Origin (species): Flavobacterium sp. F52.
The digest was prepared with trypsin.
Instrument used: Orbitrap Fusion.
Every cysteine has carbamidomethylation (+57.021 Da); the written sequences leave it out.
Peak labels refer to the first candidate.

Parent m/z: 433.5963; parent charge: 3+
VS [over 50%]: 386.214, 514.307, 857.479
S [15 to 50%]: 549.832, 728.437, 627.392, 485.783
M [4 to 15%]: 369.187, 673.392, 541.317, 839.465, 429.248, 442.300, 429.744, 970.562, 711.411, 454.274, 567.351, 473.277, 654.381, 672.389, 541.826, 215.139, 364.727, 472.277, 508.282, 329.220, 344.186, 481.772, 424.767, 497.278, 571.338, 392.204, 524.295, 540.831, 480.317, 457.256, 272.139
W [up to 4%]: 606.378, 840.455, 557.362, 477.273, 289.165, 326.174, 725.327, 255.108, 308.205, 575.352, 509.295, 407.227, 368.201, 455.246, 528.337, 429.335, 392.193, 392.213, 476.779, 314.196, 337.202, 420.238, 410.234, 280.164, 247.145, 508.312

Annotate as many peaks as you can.
386.214 = y3 | 514.307 = y4 | 857.479 = y7 | 549.832 = y9²⁺ | 728.437 = y6 | 627.392 = y5 | 485.783 = y8²⁺ | 369.187 = y3-NH3 | 541.317 = y9-NH3²⁺ | 839.465 = y7-H2O | 429.248 = y7²⁺ | 442.300 = b4 | 970.562 = y8 | 711.411 = y6-NH3 | 654.381 = b6-H2O | 672.389 = b6 | 215.139 = TI internal | 364.727 = y6²⁺ | 472.277 = KIET internal | 329.220 = b3 | 497.278 = y4-NH3 | 571.338 = b5 | 540.831 = y9-H2O²⁺ | 272.139 = y2-NH3 | 606.378 = y10²⁺ | 840.455 = y7-NH3 | 477.273 = y8-NH3²⁺ | 289.165 = y2 | 368.201 = y3-H2O | 476.779 = y8-H2O²⁺ | 314.196 = y5²⁺ | 420.238 = y7-H2O²⁺

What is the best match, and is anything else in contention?
SIKIETIKPNR
Reliability: 0.99
Alternatives: none close